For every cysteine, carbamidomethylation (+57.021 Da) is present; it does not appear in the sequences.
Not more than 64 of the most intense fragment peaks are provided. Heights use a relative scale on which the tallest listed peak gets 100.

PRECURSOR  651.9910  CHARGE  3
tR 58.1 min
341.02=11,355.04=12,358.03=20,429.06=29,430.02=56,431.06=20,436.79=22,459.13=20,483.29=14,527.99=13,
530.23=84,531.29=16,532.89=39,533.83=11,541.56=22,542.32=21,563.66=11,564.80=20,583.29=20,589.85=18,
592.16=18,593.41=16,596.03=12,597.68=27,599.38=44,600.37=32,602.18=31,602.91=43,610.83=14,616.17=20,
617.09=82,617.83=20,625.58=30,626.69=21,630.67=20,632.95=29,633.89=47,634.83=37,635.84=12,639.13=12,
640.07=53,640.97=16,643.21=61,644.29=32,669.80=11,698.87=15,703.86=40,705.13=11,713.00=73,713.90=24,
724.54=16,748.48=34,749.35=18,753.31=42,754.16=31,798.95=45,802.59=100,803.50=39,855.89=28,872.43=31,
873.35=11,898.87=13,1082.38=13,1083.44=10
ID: GTLCGHNGWVTQIATNPK (0.99)
PTMs: only the fixed ones; Molecular formula: C84H132N26O26S; Matched intensity: 30%; From protein: Small ribosomal subunit protein RACK1 (PIBRA_LOCUS6824, A0A9P0XCW4); Neutral mass: 1952.951 Da
Annotation: 530.23 is y5 | 713.00 is b13^2 | 643.21 is y6 | 798.95 is b15^2 | 748.48 is b14^2 | 644.29 is y6 13C | 872.43 is y8 | 855.89 is b16^2 | 541.56 is b10^2 | 436.79 is y8^2 | 358.03 is y3 | 459.13 is y4 | 592.16 is b11^2 | 531.29 is y5 13C | 1082.38 is b10 | 898.87 is y16^2 | 873.35 is y8 13C | 1083.44 is b10 13C

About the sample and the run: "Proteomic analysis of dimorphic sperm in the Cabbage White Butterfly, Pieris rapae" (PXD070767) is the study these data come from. Origin (species): Pieris rapae rapae. Experimental condition: health: wild-caught adult male. Enzyme used for proteolysis: trypsin. The peptide ions were fragmented by CID; the mass spectrometer was Orbitrap Fusion Lumos. Low-resolution MS/MS; allow 0.5 m/z on fragment masses.